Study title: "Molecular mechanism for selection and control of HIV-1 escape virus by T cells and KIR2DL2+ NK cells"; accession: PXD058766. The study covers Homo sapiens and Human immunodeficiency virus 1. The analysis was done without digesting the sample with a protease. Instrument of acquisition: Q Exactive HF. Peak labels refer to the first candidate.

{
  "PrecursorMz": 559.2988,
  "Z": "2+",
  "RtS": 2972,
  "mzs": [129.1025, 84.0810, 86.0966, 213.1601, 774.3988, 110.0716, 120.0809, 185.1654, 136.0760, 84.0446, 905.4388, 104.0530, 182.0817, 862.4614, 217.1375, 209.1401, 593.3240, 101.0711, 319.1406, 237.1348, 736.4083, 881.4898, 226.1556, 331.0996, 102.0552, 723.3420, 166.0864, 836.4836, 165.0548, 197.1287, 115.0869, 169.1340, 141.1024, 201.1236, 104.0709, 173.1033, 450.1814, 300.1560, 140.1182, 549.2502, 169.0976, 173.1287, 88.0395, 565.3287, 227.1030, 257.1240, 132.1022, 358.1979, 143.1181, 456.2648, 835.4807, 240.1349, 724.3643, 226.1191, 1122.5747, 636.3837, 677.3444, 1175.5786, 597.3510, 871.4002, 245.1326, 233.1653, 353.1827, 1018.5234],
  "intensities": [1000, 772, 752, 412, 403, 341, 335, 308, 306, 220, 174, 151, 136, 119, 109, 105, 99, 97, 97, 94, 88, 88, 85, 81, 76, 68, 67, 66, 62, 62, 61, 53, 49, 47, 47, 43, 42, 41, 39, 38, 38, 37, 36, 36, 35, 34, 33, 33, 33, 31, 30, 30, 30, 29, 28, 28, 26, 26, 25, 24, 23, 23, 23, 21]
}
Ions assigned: imm. K-NH3 at 84.0810, imm. L/I at 86.0966, imm. M at 104.0530, imm. H at 110.0716, imm. Y at 136.0760, y1 at 182.0817, a2 at 185.1654, b2 at 213.1601, int LM-CO at 217.1375, int PK at 226.1556, int LM at 245.1326, y2 at 319.1406, y3 at 450.1814, int MPKV at 456.2648, y4 at 549.2502, int PKVMH at 593.3240, y5 at 677.3444, y6 at 774.3988, y7 at 905.4388, y8 at 1018.5234
Proposed peptide: VLMPKVMHY - 0.99
Modifications: none
Formula: C52H84N12O11S2
Calculated monoisotopic mass: 1116.5824 Da
Mass error: +0.6 ppm
Share of listed intensity explained: 54%
Cleavages seen: 8 of 8
Protein match: Scavenger receptor class B member 1 (SCARB1, Q8WTV0)
Position in protein: 435-443
Neutral mass: 1116.583 Da
Residues whose order the peaks leave open: none